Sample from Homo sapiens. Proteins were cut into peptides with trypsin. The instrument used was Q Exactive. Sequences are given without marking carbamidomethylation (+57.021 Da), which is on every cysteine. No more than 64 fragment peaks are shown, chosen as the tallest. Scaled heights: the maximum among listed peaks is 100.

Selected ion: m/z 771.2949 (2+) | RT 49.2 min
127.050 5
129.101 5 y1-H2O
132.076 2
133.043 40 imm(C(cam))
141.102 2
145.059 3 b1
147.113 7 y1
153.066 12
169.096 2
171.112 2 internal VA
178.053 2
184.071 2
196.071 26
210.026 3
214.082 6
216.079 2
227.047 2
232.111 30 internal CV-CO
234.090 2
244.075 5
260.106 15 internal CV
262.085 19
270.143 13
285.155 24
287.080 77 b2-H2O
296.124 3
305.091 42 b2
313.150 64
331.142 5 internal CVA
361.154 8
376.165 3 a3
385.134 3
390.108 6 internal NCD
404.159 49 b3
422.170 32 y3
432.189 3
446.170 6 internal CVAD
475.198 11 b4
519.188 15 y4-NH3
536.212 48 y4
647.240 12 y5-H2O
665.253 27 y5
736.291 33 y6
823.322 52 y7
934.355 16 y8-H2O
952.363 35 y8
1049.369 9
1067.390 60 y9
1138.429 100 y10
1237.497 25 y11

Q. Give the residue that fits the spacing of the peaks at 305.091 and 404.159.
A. Gap: 99.068 | Match: valine (V) | Residue mass: 99.068

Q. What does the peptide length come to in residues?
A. Peptide length = 13 residues.

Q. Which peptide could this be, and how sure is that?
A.
1. [+43.0058]-TCVADESAENCDK (90%)

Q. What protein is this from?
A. Albumin (ALB, P02768), residues 76 to 88.

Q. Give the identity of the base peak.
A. The peak at m/z 1138.429 is assigned to y10, which represents the last 10 residues (ADESAENCDK), charge 1+.